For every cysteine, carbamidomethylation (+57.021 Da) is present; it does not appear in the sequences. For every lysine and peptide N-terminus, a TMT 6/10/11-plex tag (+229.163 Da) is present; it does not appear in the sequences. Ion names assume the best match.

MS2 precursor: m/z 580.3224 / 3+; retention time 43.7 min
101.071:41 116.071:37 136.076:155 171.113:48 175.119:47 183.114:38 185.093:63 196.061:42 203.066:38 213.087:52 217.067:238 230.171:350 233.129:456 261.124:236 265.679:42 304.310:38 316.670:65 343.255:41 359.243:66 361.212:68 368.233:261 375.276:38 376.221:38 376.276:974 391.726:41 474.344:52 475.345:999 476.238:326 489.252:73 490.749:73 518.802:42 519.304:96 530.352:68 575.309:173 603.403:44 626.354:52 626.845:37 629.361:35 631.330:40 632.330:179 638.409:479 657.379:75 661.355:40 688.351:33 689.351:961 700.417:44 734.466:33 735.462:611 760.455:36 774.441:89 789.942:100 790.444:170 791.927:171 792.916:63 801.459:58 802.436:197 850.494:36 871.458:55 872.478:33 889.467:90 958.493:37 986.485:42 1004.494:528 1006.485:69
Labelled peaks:
m/z 376.28: y1+
m/z 475.35: y2+
m/z 638.41: y3+
m/z 735.46: y4+
m/z 368.23: y4++
m/z 850.49: y5+
m/z 361.21: b1+
m/z 476.24: b2+
m/z 575.31: b3+
m/z 632.33: b4+
m/z 689.35: b5+
m/z 802.44: b6+
m/z 889.47: b7+
m/z 1004.49: b8+
m/z 871.46: b7-H2O+
m/z 986.49: b8-H2O+
m/z 661.36: a5+
m/z 774.44: a6+
m/z 171.11: internal-GL
m/z 185.09: internal-DP-CO
m/z 203.07: internal-SD
m/z 213.09: internal-DP
m/z 233.13: internal-PY-CO
m/z 261.12: internal-PY
m/z 136.08: imm. Y
m/z 230.17: intact tag
Possible identities: {"MDVGGLSDPYVK": "firm, 99%"}
Modified residues: only the fixed ones
Formula: C72[13C]8H129N15[15N]2O23S
Calculated monoisotopic mass: 1737.9377 Da
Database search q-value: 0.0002

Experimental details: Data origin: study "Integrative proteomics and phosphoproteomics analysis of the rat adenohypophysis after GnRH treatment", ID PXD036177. Organism: Rattus norvegicus. Proteolysis: trypsin. Peptides were fragmented with HCD and the spectra were recorded on Q Exactive HF.